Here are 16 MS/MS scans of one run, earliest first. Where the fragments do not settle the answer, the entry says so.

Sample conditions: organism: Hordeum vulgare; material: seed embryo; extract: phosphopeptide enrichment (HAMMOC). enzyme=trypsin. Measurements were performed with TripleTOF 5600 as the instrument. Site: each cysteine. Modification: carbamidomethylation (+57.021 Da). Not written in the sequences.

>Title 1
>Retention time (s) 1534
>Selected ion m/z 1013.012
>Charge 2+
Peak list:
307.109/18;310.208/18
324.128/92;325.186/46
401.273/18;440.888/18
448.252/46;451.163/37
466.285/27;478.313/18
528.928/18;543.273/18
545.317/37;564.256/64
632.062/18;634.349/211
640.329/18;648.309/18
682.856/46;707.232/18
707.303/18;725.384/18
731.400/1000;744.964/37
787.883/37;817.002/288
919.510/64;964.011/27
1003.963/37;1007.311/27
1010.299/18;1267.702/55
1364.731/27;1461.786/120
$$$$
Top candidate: SS[+79.9663]PVLPPPPPGPPPPAAQNK
ID confidence: 65%
Other contenders: S[+79.9663]SPVLPPPPPGPPPPAAQNK (25%)
Neutral mass: 2024.009 Da
Fragment matches for the first candidate: {"b4": 451.163, "b5": 564.256, "y13 2+": 634.349, "y14 2+": 682.856, "y7": 725.384, "y15 2+": 731.400, "y9": 919.510, "prec-H3PO4 2+": 964.011, "y13": 1267.702, "y14": 1364.731, "y15": 1461.786}

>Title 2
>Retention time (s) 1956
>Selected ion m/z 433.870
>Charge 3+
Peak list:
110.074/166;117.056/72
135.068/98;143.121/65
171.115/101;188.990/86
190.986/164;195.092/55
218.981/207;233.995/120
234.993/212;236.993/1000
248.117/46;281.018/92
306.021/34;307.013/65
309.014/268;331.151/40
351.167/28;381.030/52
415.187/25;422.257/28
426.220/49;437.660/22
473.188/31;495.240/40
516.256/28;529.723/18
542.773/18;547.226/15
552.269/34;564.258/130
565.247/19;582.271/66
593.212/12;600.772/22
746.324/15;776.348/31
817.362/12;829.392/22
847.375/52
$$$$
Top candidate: VAALAGHSS[+79.9663]GHGR
ID confidence: 95%
Other contenders: none close
Mods: phosphorylation on S9
Monoisotopic mass: 1298.5881 Da
Neutral mass: 1298.588 Da
Order not shown by the fragments: A5-S8, G10-R13
Fragment matches: {"immonium H": 110.074, "a2": 143.121, "b2": 171.115, "y4": 426.220, "y9 2+": 473.188, "y5-H3PO4": 495.240, "y11-H3PO4 2+": 516.256, "y10 2+": 529.723, "y11 2+": 565.247, "y6-H3PO4": 582.271, "y5": 593.212, "y12 2+": 600.772, "y8-H3PO4": 776.348, "y9-H3PO4": 847.375}

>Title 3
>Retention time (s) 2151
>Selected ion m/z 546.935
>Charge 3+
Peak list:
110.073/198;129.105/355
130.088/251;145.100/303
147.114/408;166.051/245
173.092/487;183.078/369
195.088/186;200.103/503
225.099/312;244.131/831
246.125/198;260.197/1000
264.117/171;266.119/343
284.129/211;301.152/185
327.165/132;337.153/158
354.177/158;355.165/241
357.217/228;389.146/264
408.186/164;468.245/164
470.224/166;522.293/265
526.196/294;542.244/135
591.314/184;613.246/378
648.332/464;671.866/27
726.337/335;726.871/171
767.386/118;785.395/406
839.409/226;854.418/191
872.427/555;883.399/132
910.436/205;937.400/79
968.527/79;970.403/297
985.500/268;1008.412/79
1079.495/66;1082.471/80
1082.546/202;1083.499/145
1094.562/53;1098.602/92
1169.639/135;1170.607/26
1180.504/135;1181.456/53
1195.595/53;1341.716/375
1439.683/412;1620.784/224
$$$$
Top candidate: AQTAALISHGS[+79.9663]FDLK
ID confidence: 99%
Other contenders: none close
Mods: phosphorylation on S11
Monoisotopic mass: 1637.7814 Da
Neutral mass: 1637.783 Da
Order not shown by the fragments: A1-Q2, A4-L6, S8-S11, F12-D13
Fragment matches: {"immonium H": 110.073, "y1-NH3": 130.088, "y1": 147.114, "TA internal": 173.092, "b2-NH3": 183.078, "HG internal": 195.088, "b2": 200.103, "SH internal": 225.099, "TAA internal": 244.131, "y2": 260.197, "b3-NH3": 284.129, "b3": 301.152, "b4-H2O": 354.177, "b4-NH3": 355.165, "y3-H2O": 357.217, "y4": 522.293, "y9 2+": 542.244, "y5-H3PO4": 591.314, "y6-H3PO4": 648.332, "y7-H3PO4": 785.395, "y8-H3PO4": 872.427, "y8": 970.403, "y9-H3PO4": 985.500, "y9": 1083.499, "y10-H3PO4": 1098.602, "y11-H3PO4": 1169.639, "y13-H3PO4": 1341.716, "y13": 1439.683}

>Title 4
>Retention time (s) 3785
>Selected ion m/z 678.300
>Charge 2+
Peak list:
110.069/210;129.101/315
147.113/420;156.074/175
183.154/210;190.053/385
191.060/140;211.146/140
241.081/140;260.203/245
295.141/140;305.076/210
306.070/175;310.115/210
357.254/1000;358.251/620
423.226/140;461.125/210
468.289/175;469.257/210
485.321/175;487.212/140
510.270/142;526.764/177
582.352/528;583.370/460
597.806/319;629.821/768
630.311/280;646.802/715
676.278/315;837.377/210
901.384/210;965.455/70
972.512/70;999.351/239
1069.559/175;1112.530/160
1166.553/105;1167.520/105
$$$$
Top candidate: [+42.0106]-M[+15.9949]DSSKS[+79.9663]PQPLK
ID confidence: 65%
Other contenders: [+42.0106]-M[+15.9949]DSS[+79.9663]KSPQPLK (25%); [+42.0106]-M[+15.9949]DS[+79.9663]SKSPQPLK (5%)
Neutral mass: 1354.585 Da
Fragment matches for the first candidate: {"y1-H2O": 129.101, "y1": 147.113, "b1": 190.053, "b2-CH4SO": 241.081, "b2": 305.076, "y3": 357.254, "b4-H2O": 461.125, "y4-NH3": 468.289, "y5": 582.352, "b8-H3PO4": 901.384, "b8": 999.351, "y10": 1166.553}

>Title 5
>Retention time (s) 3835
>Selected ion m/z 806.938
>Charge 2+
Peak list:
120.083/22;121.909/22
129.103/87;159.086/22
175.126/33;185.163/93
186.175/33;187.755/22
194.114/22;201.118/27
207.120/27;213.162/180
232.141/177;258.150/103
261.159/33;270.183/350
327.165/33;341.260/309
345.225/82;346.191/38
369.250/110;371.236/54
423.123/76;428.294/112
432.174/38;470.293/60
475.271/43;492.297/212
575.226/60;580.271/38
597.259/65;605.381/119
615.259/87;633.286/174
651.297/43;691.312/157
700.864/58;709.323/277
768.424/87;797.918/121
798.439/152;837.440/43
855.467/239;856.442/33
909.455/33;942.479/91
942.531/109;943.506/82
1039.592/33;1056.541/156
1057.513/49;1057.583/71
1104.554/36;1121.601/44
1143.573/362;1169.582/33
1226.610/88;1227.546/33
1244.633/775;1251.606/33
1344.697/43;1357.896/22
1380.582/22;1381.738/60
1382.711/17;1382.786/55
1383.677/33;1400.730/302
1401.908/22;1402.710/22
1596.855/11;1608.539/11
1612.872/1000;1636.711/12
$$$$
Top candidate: IVGVTSNSSYIFIGR
ID confidence: 99%
Other contenders: none close
Mods: none
Monoisotopic mass: 1611.8621 Da
Neutral mass: 1611.861 Da
Order not shown by the fragments: I1-V2, N7-S8, S9-Y10, G14-R15
Fragment matches: {"immonium F": 120.083, "a2": 185.163, "b2": 213.162, "y2": 232.141, "IF internal": 261.159, "b3": 270.183, "y3": 345.225, "b4": 369.250, "b5": 470.293, "y4-NH3": 475.271, "y4": 492.297, "y5": 605.381, "y13 2+": 700.864, "prec-H2O 2+": 797.918, "prec-NH3 2+": 798.439, "y7": 855.467, "y9": 1056.541, "b11-NH3": 1104.554, "b11": 1121.601, "y10": 1143.573, "y11-H2O": 1226.610, "y11": 1244.633, "b12-NH3": 1251.606, "b13": 1381.738, "y13-H2O": 1382.711, "y13-NH3": 1383.677, "y13": 1400.730, "prec": 1612.872}

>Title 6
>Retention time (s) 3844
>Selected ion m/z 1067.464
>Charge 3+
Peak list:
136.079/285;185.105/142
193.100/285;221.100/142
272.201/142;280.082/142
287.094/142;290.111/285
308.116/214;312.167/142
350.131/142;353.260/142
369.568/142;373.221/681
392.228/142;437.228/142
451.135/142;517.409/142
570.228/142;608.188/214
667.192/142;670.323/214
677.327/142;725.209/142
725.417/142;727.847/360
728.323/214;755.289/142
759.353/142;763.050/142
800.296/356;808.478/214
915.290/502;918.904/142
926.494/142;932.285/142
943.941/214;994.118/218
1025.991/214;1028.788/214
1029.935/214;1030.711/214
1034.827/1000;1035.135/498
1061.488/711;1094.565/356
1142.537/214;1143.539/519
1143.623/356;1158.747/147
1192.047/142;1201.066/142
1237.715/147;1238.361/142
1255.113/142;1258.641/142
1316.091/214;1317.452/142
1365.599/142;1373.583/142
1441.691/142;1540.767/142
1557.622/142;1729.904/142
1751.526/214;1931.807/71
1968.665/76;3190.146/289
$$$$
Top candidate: GYSFDDDDPFGTGPFKPSKPSTETSS[+79.9663]PTR
ID confidence: 40%
Other contenders: GYSFDDDDPFGTGPFKPSKPSTETS[+79.9663]SPTR (5%); GYSFDDDDPFGTGPFKPS[+79.9663]KPSTETSSPTR (5%); other (50%)
Neutral mass: 3199.370 Da
Fragment matches for the first candidate: {"immonium Y": 136.079, "a2": 193.100, "b3-H2O": 290.111, "y3": 373.221, "b5": 570.228, "y7-H3PO4": 759.353, "b8": 915.290, "y21-H3PO4 2+": 1094.565, "y21 2+": 1143.539, "y22-H2O 2+": 1192.047, "y22 2+": 1201.066, "y24 2+": 1316.091, "b26-H3PO4 2+": 1365.599, "y25 2+": 1373.583}

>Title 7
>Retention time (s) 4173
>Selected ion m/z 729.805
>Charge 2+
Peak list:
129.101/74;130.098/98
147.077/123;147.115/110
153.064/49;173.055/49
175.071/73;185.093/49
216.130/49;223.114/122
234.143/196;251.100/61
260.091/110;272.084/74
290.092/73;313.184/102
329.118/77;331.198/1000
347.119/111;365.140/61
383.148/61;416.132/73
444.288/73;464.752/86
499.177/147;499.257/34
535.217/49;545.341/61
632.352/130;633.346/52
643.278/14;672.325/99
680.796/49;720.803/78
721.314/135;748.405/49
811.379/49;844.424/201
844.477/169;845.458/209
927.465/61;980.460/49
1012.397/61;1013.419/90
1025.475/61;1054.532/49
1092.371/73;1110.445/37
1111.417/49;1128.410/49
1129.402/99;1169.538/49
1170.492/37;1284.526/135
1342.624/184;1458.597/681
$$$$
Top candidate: SSDGST[+79.9663]PDSTLPSK
ID confidence: 90%
Other contenders: SSDGS[+79.9663]TPDSTLPSK (10%)
Mods: phosphorylation on T6
Monoisotopic mass: 1457.5923 Da
Neutral mass: 1457.595 Da
Order not shown by the fragments: D3-G4, T6-D8, S9-T10
Fragment matches for the first candidate: {"y1-H2O": 129.101, "a2": 147.077, "y1": 147.115, "b2": 175.071, "y2": 234.143, "b3-H2O": 272.084, "y3-H2O": 313.184, "y3": 331.198, "b4": 347.119, "y4": 444.288, "y6": 632.352, "prec-H2O 2+": 720.803, "y9-H3PO4": 927.465, "y9": 1025.475, "b11": 1128.410, "y12": 1284.526, "prec": 1458.597}

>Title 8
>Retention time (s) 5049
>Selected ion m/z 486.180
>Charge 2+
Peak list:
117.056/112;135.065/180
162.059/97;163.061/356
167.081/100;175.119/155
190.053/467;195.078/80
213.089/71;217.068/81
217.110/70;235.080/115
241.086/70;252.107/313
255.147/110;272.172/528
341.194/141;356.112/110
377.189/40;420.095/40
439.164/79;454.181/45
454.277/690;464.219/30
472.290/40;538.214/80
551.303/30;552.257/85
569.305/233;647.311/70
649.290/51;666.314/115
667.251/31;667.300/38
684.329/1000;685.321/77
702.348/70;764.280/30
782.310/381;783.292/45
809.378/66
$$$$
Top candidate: [+42.0106]-M[+15.9949]DDLS[+79.9663]PR
ID confidence: 99%
Other contenders: none close
Mods: acetylation on the N-terminus, oxidation on M1 and phosphorylation on S5
Monoisotopic mass: 970.3467 Da
Neutral mass: 970.345 Da
Order not shown by the fragments: none
Fragment matches: {"a1": 162.059, "y1": 175.119, "b1": 190.053, "y2-NH3": 255.147, "y2": 272.172, "y3-H3PO4": 341.194, "b3-CH4SO": 356.112, "y3": 439.164, "prec-CH4SO 2+": 454.181, "y4-H3PO4": 454.277, "y4": 552.257, "y5-H3PO4": 569.305, "y6-H3PO4": 684.329, "y6": 782.310}

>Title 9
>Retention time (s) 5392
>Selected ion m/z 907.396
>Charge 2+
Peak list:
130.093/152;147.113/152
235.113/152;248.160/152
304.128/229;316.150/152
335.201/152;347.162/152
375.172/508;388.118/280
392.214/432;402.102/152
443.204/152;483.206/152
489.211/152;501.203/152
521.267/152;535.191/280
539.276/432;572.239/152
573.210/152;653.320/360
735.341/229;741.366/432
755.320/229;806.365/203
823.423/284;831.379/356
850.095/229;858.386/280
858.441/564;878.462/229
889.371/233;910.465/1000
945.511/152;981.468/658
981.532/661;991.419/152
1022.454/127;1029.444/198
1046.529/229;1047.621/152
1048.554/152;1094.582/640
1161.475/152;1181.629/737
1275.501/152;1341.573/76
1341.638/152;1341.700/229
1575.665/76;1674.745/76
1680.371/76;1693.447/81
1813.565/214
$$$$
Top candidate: SFS[+79.9663]ACSLASGLNFGSTK
ID confidence: 75%
Other contenders: S[+79.9663]FSACSLASGLNFGSTK (25%)
Neutral mass: 1812.777 Da
Fragment matches for the first candidate: {"y1": 147.113, "y2": 248.160, "b3-H3PO4": 304.128, "b4-H3PO4": 375.172, "y4": 392.214, "b3": 402.102, "y5-H2O": 521.267, "b5-H3PO4": 535.191, "y5": 539.276, "y6": 653.320, "y15-H3PO4 2+": 741.366, "b8-H3PO4": 806.365, "y8": 823.423, "y9": 910.465, "y11": 1094.582, "b11": 1161.475, "y12": 1181.629, "b12": 1275.501, "y13": 1341.638}

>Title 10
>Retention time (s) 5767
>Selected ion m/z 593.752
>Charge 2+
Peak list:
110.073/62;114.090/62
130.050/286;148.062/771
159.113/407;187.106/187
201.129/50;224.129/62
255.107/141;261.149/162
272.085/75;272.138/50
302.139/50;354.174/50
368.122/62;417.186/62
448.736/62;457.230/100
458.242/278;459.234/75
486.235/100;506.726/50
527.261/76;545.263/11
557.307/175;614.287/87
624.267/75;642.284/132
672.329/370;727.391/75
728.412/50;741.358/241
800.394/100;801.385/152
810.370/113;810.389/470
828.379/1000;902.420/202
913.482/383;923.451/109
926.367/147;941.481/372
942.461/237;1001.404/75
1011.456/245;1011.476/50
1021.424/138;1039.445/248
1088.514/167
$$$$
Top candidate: SVDRVDS[+79.9663]SLE
ID confidence: 75%
Other contenders: SVDRVDSS[+79.9663]LE (25%)
Neutral mass: 1185.489 Da
Fragment matches for the first candidate: {"y1-H2O": 130.050, "y1": 148.062, "a2": 159.113, "b2": 187.106, "y2": 261.149, "DR internal": 272.138, "b3": 302.139, "S[+79.9663]SL internal": 368.122, "b4": 458.242, "DRVD internal": 486.235, "b5": 557.307, "b6": 672.329, "b7-H3PO4": 741.358, "b8-H3PO4": 828.379, "y8-H3PO4": 902.420, "b8": 926.367, "b9-H3PO4": 941.481, "a9": 1011.456, "b9-H2O": 1021.424, "b9": 1039.445}

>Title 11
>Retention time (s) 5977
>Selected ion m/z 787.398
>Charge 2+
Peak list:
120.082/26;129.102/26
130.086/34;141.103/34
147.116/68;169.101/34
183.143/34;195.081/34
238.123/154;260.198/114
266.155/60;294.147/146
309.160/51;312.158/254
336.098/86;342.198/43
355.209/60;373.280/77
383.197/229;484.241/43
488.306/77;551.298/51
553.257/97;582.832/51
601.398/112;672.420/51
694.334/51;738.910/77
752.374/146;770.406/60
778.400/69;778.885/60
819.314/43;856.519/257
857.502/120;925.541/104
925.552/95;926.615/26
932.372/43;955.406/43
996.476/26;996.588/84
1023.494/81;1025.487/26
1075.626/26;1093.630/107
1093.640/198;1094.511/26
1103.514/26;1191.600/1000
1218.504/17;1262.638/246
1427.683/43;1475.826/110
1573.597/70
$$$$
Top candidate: [-17.0265]-QTVAPAS[+79.9663]PSALDLIK
ID confidence: 99%
Other contenders: none close
Mods: cyclisation to pyroglutamate on the N-terminus and phosphorylation on S7
Monoisotopic mass: 1572.7800 Da
Neutral mass: 1572.781 Da
Order not shown by the fragments: Q1-V3, P5-A6, P8-S9
Fragment matches: {"y1-H2O": 129.102, "y1-NH3": 130.086, "y1": 147.116, "y2": 260.198, "b3-H2O": 294.147, "b3": 312.158, "PAS[+79.9663] internal": 336.098, "y3": 373.280, "b4": 383.197, "PSALD internal": 484.241, "y4": 488.306, "y12-H3PO4 2+": 582.832, "y5": 601.398, "y6": 672.420, "prec-H2O 2+": 778.400, "prec-NH3 2+": 778.885, "y8": 856.519, "y9-H3PO4": 925.541, "b10-H2O": 955.406, "y10-H3PO4": 996.588, "y9": 1023.494, "y11-H3PO4": 1093.630, "y11": 1191.600, "y12": 1262.638, "b14": 1427.683}

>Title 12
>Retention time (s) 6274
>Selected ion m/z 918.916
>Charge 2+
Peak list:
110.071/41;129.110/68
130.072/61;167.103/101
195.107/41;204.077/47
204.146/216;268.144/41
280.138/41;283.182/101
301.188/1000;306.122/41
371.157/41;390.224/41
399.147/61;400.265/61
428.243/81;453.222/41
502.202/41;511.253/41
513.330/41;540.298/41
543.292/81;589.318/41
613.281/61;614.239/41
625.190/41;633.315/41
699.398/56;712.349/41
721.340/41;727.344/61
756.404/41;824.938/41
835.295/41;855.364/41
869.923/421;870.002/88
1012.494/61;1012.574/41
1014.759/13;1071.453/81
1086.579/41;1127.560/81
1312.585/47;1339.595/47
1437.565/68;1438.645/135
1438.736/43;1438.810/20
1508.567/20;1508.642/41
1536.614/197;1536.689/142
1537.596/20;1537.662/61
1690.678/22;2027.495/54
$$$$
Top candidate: KAEVDS[+79.9663]DPESGELVPGK
ID confidence: 80%
Other contenders: KAEVDSDPES[+79.9663]GELVPGK (10%)
Neutral mass: 1835.817 Da
Fragment matches for the first candidate: {"y3": 301.188, "b4": 428.243, "y5": 513.330, "PESGEL internal": 613.281, "y7": 699.398, "prec-H3PO4 2+": 869.923, "y11": 1127.560, "b13-H3PO4": 1339.595, "b13": 1437.565, "b14-H3PO4": 1438.645, "y14": 1508.642, "b14": 1536.614, "b16": 1690.678}

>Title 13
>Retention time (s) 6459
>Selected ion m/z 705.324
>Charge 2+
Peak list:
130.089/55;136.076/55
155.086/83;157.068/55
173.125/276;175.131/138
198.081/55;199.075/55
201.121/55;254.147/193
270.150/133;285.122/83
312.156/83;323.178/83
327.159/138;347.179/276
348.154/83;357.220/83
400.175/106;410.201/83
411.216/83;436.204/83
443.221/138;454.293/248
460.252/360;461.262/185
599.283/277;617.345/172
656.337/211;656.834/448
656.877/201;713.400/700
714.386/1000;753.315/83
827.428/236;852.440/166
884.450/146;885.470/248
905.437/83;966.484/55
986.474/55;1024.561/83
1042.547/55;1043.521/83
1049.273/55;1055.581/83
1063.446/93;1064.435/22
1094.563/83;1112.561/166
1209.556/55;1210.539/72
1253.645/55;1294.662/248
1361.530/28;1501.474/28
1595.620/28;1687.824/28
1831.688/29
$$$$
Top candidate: SIS[+79.9663]GTGNPGVIGDR
ID confidence: 70%
Other contenders: S[+79.9663]ISGTGNPGVIGDR (10%); SISGT[+79.9663]GNPGVIGDR (5%)
Neutral mass: 1408.633 Da
Fragment matches for the first candidate: {"a2": 173.125, "b2": 201.121, "PGV internal": 254.147, "b3-H3PO4": 270.150, "y4-NH3": 443.221, "y4": 460.252, "b7-H3PO4": 599.283, "prec-H3PO4 2+": 656.337, "y7": 713.400, "y8": 827.428, "y9": 884.450, "y11": 1042.547}

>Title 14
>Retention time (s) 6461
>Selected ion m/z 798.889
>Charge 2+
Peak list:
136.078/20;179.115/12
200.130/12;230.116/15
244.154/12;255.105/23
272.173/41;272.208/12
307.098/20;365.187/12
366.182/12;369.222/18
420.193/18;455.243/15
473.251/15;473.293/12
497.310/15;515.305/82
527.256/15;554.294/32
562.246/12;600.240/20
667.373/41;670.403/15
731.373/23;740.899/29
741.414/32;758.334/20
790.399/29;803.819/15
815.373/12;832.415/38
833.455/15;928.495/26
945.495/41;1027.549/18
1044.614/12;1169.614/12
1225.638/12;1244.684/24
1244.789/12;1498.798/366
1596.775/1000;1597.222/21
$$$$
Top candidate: ANS[+79.9663]SLVLTTDSRPR
ID confidence: 85%
Other contenders: other (15%)
Mods: phosphorylation on S3
Monoisotopic mass: 1595.7668 Da
Neutral mass: 1595.763 Da
Order not shown by the fragments: A1-S3, S4-V6, T9-D10, S11-R12, P13-R14
Fragment matches: {"b3-H3PO4": 255.105, "y2": 272.173, "y8 2+": 473.251, "y4": 515.305, "b6-H3PO4": 554.294, "b7-H3PO4": 667.373, "y6": 731.373, "y7": 832.415, "y8-NH3": 928.495, "y8": 945.495, "y9-NH3": 1027.549, "y11": 1244.684}

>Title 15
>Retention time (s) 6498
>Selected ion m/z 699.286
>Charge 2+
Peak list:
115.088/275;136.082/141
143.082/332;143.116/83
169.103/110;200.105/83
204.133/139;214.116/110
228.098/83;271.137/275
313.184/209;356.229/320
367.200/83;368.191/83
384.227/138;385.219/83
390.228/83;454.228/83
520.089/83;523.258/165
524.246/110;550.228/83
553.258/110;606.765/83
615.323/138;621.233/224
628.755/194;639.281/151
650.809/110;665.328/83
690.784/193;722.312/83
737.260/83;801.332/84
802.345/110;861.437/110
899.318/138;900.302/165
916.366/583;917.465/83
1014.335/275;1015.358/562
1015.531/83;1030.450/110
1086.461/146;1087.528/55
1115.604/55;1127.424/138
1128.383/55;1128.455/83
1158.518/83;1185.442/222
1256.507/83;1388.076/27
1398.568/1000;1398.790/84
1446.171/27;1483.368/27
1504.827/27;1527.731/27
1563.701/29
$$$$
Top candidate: AAAGIDYDS[+79.9663]SYGK
ID confidence: 95%
Other contenders: none close
Mods: phosphorylation on S9
Monoisotopic mass: 1396.5548 Da
Neutral mass: 1396.557 Da
Order not shown by the fragments: Y7-D8, G12-K13
Fragment matches: {"a2": 115.088, "b2": 143.082, "y2": 204.133, "b3": 214.116, "b4": 271.137, "AAGI internal": 313.184, "a5": 356.229, "y3": 367.200, "b5": 384.227, "y4": 454.228, "y5-H3PO4": 523.258, "y5": 621.233, "prec-NH3 2+": 690.784, "y7-H3PO4": 801.332, "y7": 899.318, "y8-H3PO4": 916.366, "y8": 1014.335, "y10-H3PO4": 1086.461, "y9": 1127.424}

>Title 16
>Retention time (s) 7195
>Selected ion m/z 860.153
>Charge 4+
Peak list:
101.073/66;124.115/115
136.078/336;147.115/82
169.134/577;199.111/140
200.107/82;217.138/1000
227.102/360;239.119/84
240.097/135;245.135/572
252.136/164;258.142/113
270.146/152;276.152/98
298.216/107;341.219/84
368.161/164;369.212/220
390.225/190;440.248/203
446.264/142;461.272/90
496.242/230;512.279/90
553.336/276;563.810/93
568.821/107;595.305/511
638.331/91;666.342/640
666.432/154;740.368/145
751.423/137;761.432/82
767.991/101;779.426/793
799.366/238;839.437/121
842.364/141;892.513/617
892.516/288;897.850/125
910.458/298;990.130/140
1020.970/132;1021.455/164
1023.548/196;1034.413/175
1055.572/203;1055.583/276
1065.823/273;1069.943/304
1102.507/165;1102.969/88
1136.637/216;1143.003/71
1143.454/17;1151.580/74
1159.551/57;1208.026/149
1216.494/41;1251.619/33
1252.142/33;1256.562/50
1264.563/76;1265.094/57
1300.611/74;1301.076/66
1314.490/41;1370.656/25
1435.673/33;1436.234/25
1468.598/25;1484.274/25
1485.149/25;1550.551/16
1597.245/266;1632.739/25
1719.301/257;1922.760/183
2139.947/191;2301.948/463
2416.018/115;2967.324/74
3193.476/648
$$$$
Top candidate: LMPEPTAVALLYAQQQQQLMHDNM[+15.9949]GS[+79.9663]GIEK
ID confidence: 55%
Other contenders: LMPEPTAVALLYAQQQQQLM[+15.9949]HDNMGS[+79.9663]GIEK (35%)
Neutral mass: 3436.583 Da
Fragment matches for the first candidate: {"immonium Q": 101.073, "immonium Y": 136.078, "y1": 147.115, "a2": 217.138, "b2": 245.135, "PTA-H2O internal": 252.136, "y2-H2O": 258.142, "PTA internal": 270.146, "y2": 276.152, "PTAV internal": 369.212, "PTAVA internal": 440.248, "y4": 446.264, "PEPTA internal": 496.242, "PTAVAL internal": 553.336, "PEPTAV internal": 595.305, "b7": 740.368, "y19 3+": 767.991, "b8": 839.437, "y14 2+": 842.364, "y15-NH3 2+": 897.850, "b9": 910.458, "y18-H3PO4 2+": 1020.970, "b10": 1023.548, "y18 2+": 1069.943, "y19-H3PO4 2+": 1102.507, "b11": 1136.637, "y20 2+": 1208.026, "y11-H3PO4": 1216.494, "y21 2+": 1264.563, "y23-H3PO4 2+": 1300.611, "y11": 1314.490, "y25 2+": 1435.673, "y28 2+": 1597.245, "prec 2+": 1719.301, "y16-NH3": 1922.760, "y19": 2301.948, "y26": 2967.324, "y28": 3193.476}